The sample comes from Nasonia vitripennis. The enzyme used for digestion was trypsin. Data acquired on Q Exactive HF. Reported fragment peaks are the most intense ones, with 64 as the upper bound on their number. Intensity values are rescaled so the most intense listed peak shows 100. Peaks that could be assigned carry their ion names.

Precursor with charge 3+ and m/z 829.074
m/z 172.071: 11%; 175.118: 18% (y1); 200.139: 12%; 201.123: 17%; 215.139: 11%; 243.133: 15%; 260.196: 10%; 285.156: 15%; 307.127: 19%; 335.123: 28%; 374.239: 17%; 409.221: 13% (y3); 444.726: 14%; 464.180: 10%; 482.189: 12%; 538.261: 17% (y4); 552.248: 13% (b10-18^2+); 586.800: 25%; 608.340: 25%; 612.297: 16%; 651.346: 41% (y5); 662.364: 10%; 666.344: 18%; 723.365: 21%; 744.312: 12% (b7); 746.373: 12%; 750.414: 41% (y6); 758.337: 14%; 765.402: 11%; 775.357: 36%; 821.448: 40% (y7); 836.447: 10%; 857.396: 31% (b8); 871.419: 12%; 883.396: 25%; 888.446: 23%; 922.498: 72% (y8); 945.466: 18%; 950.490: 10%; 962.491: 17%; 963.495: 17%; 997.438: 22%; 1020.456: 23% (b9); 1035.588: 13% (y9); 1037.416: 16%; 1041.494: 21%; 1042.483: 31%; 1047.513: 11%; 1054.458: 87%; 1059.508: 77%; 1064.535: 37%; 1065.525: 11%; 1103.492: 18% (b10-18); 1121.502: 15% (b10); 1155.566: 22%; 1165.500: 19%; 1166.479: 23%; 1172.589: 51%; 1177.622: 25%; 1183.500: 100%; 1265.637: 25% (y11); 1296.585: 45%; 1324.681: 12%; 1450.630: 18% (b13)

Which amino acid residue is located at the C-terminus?
Arginine, i.e. R.

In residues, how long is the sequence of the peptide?
It has 22 residues.

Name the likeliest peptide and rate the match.
GAYHPSMIYTVDDITAVIEYAR
How sure: 99%

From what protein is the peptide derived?
Beta-hexosaminidase (A0A7M7Q678), residues 246 to 267 (shared; other genes: 1).

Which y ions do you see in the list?
y1, y3, y4, y5, y6, y7, y8, y9 and y11.